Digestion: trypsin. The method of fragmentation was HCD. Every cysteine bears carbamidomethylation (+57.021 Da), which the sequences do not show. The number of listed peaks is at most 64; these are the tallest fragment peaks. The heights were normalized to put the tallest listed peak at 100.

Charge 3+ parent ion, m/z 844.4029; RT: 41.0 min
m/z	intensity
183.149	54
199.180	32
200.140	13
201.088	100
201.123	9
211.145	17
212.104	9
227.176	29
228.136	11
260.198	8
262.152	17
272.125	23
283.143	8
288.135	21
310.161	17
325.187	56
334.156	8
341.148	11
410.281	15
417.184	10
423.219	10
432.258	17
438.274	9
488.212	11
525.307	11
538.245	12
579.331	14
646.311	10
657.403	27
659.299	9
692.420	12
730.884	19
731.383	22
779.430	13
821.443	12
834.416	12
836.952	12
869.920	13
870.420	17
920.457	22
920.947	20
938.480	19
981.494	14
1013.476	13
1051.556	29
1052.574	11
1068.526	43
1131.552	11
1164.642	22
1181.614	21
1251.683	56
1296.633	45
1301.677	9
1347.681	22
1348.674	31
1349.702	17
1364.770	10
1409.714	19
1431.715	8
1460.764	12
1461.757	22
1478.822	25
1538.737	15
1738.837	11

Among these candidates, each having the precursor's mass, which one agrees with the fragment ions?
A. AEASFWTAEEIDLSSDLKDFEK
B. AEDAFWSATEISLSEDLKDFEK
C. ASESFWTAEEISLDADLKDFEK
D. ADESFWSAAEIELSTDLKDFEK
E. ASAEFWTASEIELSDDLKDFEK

Answer: A, AEASFWTAEEIDLSSDLKDFEK. Match counts for b and y ions: 16 for A, 4 for B, 3 for C, 3 for D and 8 for E.

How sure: 0.99
Explained peaks: b2 201.088; b3 272.125; b4-H2O 341.148; y3 423.219; b5-H2O 488.212; y4 538.245; y6 779.430; y14²⁺ 834.416; y15²⁺ 869.920; y15²⁺ M+1 870.420; y16²⁺ 920.457; y8 981.494; y17²⁺ 1013.476; y9 1068.526; y10 1181.614; y11 1296.633; y12 1409.714; y13 1538.737; y15 1738.837